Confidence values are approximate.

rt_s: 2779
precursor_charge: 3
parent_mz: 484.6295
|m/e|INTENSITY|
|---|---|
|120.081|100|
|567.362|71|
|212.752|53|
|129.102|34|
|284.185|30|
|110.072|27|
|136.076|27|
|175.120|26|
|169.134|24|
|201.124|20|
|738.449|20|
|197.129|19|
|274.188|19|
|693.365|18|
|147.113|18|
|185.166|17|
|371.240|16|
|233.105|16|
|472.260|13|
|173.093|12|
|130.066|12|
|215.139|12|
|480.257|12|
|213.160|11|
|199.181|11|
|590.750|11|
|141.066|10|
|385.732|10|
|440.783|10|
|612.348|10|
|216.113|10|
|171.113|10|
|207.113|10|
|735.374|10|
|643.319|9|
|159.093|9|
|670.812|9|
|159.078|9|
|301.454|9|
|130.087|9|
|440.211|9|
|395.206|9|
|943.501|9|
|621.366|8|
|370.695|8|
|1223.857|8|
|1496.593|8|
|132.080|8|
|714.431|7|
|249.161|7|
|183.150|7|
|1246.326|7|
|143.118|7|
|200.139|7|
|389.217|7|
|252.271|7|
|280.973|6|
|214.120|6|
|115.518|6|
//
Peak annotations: y1 +R = 175.120, y3 +VP = 371.240, y5 +PV = 567.362, y5 2+ = 284.185, y6 +F = 714.431, b2 +KA = 200.139, b7 = 738.449, b6-H2O = 621.366, immonium F = 120.081
Top candidate: KALQPTVFPVVPR
Probability correct: 85%
Runners-up: none
Formula: C69H114N18O16; Precursor mass error: +0.4 ppm; Explained intensity: 31%; Cleavages seen: 5 of 12; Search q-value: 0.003; Source protein: Long-chain-fatty-acid--CoA ligase 5 isoform X1 (acsl5, A0AC58GVC4); Protein positions: 341-353; Species: Danio rerio; Neutral mass: 1450.867 Da

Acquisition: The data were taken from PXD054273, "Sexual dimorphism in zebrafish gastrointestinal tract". Species of origin: Danio rerio. The protease here was trypsin. Fragmentation: HCD; instrument: Q Exactive HF.